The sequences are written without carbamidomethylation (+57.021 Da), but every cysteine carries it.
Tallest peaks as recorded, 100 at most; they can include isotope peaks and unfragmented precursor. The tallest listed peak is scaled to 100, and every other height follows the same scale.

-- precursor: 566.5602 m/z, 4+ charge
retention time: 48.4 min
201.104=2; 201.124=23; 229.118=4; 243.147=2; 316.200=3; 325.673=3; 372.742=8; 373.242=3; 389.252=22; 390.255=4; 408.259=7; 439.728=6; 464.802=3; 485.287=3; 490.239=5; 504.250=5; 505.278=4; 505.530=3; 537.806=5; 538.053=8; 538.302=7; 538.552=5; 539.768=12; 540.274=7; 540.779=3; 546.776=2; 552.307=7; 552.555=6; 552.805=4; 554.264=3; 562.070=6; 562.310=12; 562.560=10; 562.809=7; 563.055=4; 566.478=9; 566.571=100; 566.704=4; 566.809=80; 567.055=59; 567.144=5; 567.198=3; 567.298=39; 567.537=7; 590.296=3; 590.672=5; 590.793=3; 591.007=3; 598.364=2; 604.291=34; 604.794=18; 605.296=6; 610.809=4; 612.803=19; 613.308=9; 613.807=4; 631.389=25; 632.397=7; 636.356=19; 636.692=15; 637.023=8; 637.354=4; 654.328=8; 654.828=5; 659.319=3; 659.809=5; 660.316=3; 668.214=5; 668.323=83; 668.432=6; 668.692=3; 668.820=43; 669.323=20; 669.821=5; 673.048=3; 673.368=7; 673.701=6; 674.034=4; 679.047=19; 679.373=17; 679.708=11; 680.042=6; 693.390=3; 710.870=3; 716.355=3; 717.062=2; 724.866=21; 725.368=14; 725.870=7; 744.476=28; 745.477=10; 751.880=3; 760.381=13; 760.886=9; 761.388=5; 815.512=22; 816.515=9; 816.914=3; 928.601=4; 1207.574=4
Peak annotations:
  389.252 y4
  631.389 y5 +K(+114.04)
  316.200 y5²⁺
  744.476 y6 +L
  372.742 y6²⁺
  815.512 y7 +A
  408.259 y7²⁺
  928.601 y8 +L
  464.802 y8²⁺
  693.390 y12²⁺
  590.672 y15³⁺ +RLD
  636.356 y16³⁺ +H
  679.047 y17³⁺ +Q
  537.806 y18⁴⁺ +L
  229.118 b2 +DL
  325.673 b5²⁺ +QHR
  439.728 b7²⁺ +LD
  504.250 b8²⁺ +E
  539.768 b9²⁺ +A
  1207.574 b10 +E
  604.291 b10²⁺
  668.323 b11²⁺ +Q
  724.866 b12²⁺ +L
  760.381 b13²⁺ +A
  816.914 b14²⁺ +L
  659.319 b11-H2O²⁺
  659.809 b11-NH3²⁺
  716.355 b12-NH3²⁺
  751.880 b13-NH3²⁺
  201.124 a2
  562.310 prec-NH3⁴⁺
  243.147 int GGK
  485.287 int K(+114.04)GGK
  373.242 y6²⁺ M+1
  390.255 y4 M+1
  538.053 y18⁴⁺ M+1
  538.302 y18⁴⁺ M+2
  538.552 y18⁴⁺ M+3
  540.274 b9²⁺ M+1
  540.779 b9²⁺ M+2
  562.560 prec-NH3⁴⁺ M+1
  562.809 prec-NH3⁴⁺ M+2
  563.055 prec-NH3⁴⁺ M+3
  591.007 y15³⁺ M+1
  604.794 b10²⁺ M+1
  605.296 b10²⁺ M+2
  632.397 y5 M+1
  636.692 y16³⁺ M+1
  637.023 y16³⁺ M+2
  637.354 y16³⁺ M+3
  660.316 b11-NH3²⁺ M+1
  668.820 b11²⁺ M+1
  669.323 b11²⁺ M+2
  669.821 b11²⁺ M+3
  725.368 b12²⁺ M+1
  725.870 b12²⁺ M+2
  745.477 y6 M+1
  760.886 b13²⁺ M+1
  761.388 b13²⁺ M+2
  816.515 y7 M+1
Call: DLQHRLDEAEQLALK(+114.04)GGKK
Certainty: 50%
Not ruled out: DLQHRLDEAEQIALK(+114.04)GGKK, 50%

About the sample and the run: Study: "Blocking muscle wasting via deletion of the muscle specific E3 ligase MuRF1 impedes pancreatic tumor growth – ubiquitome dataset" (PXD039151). Derived from Mus musculus. The enzyme used for digestion was trypsin. Spectra from Orbitrap Fusion Lumos, fragmentation method HCD.